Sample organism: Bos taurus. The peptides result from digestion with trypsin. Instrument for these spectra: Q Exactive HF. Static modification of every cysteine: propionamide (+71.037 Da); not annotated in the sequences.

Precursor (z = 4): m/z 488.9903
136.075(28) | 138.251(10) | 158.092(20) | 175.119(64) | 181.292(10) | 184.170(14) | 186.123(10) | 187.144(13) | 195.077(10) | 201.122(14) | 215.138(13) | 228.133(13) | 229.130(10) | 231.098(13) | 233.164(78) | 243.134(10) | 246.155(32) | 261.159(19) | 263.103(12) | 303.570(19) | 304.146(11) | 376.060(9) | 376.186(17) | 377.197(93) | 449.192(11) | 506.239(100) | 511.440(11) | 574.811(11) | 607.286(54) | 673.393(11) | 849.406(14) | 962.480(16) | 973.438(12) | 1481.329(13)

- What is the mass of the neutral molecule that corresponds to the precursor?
  Taking the proton mass 1.00728 off the m/z and then multiplying by 4 gives 1951.932 Da.

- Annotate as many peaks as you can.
  506.239: y4
377.197: y3
233.164: a2
175.119: y1
607.286: y5
246.155: y2
158.092: y1-NH3
261.159: b2
376.186: b3
849.406: y7
187.144: internal LT-CO
231.098: internal TE
215.138: internal LT
263.103: internal FD
973.438: b9-H2O
304.146: y5²⁺
229.130: y2-NH3
243.134: internal LE
186.123: internal GK

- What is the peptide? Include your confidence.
  LFDSNNDGKLELTEMAR
Confidence: 99%
Also possible: none in contention

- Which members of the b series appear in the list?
  b2 and b3.

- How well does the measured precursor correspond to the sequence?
  That is an error of +0.6 ppm, since the calculated m/z is 488.9900.

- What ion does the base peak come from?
  Peak at m/z 506.239, assigned y4: the last 4 residues (EMAR), charge 1+.